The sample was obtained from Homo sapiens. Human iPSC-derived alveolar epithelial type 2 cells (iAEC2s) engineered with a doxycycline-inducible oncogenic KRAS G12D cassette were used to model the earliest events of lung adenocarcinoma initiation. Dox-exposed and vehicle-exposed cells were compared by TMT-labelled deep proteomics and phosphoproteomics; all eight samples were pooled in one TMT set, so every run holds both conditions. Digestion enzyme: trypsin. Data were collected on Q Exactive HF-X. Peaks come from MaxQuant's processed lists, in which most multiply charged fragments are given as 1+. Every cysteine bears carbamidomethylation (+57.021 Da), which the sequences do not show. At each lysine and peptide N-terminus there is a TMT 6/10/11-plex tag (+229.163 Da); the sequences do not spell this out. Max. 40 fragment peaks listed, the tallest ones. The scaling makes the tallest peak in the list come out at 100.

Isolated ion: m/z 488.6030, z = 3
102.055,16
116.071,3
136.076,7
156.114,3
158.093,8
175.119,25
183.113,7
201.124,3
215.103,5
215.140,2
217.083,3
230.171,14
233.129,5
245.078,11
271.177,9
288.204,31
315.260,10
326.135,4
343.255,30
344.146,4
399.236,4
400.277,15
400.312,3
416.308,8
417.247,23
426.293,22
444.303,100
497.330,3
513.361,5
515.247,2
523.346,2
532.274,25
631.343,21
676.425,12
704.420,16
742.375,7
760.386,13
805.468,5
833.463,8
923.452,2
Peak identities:
y1+ +R	175.119
y2+ +L	288.204
y3+ +E	417.247
y4+ +D	532.274
y5+ +V	631.343
y6+ +E	760.386
y7+ +Y	923.452
b1+ +L	343.255
b2+ +T	444.303
b4+ +PY	704.420
b5+ +E	833.463
y1-NH3+	158.093
y2-NH3+	271.177
y3-H2O+	399.236
y4-NH3+	515.247
y6-H2O+	742.375
b2-H2O+	426.293
b3-H2O+	523.346
a1+	315.260
a2+	416.308
a3+	513.361
a4+	676.425
a5+	805.468
VD internal	215.103
DE-CO internal	217.083
DE internal	245.078
EVD-H2O internal	326.135
EVD internal	344.146
imm. E	102.055
imm. Y	136.076
intact tag	230.171
Suggested sequence: LTPYEVDELR
Posterior probability: 99%
Other possibilities: none close
Modified residues: only the fixed ones | Formula: C63[13C]4H107N14[15N]O21 | Explained intensity: 91% | Protein: Probable ATP-dependent RNA helicase DDX17 (DDX17, Q92841) | Location: 144-153 | Residues whose order the peaks leave open: none